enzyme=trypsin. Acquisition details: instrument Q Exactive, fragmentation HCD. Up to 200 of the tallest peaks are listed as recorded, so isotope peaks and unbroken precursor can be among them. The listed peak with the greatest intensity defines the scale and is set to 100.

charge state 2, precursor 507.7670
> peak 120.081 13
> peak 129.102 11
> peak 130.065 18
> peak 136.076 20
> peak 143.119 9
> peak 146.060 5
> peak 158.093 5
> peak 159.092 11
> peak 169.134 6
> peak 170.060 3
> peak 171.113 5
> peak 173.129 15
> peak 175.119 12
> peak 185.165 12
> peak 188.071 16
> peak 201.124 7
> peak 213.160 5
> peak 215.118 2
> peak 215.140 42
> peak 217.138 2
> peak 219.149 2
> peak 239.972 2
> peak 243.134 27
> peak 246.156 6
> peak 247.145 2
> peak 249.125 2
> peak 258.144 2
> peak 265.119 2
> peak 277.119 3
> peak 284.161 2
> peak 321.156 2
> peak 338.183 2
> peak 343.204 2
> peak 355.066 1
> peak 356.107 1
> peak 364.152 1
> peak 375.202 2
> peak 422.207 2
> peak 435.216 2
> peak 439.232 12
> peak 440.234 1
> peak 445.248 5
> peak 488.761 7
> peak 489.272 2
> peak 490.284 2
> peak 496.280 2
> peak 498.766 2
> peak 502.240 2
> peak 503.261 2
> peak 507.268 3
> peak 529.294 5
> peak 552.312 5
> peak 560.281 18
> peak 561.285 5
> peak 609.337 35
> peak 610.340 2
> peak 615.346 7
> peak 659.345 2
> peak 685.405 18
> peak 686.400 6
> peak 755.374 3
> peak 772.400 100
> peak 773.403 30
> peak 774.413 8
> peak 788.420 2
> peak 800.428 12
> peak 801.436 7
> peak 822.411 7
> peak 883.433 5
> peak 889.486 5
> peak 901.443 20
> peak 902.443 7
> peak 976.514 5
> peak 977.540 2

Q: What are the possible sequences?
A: LEYGLTYR, 99%

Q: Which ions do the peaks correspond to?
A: 136.076 = Y immonium; 143.119 = int. GL-CO; 158.093 = y1-NH3; 171.113 = int. GL; 175.119 = y1; 215.140 = a2; 243.134 = b2; 265.119 = int. TY; 321.156 = y2-NH3; 338.183 = y2; 422.207 = y3-NH3; 439.232 = y3; 440.234 = y3 isotope; 498.766 = parent-H2O++; 552.312 = y4; 609.337 = y5; 610.340 = y5 isotope; 659.345 = b6-H2O; 755.374 = y6-NH3; 772.400 = y6; 773.403 = y6 isotope; 774.413 = y6 2nd isotope; 822.411 = b7-H2O; 883.433 = y7-H2O; 901.443 = y7; 902.443 = y7 isotope

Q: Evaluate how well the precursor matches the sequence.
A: Since the calculated m/z is 507.7664, the error works out to +1.2 ppm.